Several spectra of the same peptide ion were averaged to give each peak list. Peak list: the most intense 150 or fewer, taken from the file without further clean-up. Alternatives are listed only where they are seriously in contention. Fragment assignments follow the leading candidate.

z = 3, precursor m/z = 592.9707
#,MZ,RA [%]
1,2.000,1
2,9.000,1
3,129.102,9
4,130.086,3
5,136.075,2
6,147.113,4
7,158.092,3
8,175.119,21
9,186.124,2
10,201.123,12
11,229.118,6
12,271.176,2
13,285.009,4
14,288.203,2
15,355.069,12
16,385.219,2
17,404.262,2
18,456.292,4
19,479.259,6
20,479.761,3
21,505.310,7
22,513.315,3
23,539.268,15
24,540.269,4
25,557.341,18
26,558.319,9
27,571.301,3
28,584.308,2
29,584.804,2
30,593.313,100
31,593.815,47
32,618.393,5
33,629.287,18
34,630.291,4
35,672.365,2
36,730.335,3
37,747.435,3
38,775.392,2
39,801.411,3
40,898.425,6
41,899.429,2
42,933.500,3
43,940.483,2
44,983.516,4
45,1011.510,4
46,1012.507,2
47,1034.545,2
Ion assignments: 147.113 is y1, 404.262 is y3, 505.310 is y4, 618.393 is y5, 747.435 is y6, 933.500 is y8, 1034.545 is y9, 229.118 is b2, 129.102 is y1-H2O, 130.086 is y1-NH3, 201.123 is a2
Matches:
#1 VEGKDDVTGEELTTRK	99%
Modified residues: none | Molecular formula: C73H125N21O30 | Monoisotopic mass: 1775.8901 Da | Share of listed intensity explained: 15% | Bonds covered: 8 of 15 | From protein: Adenylate kinase (adk, P69441) | Protein's organism: Escherichia coli | Stretches of unproven order: V1-E2, G3-V7, G9-E10, T14-R15

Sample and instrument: Organism of origin: Escherichia coli. Spectra were acquired by HCD fragmentation.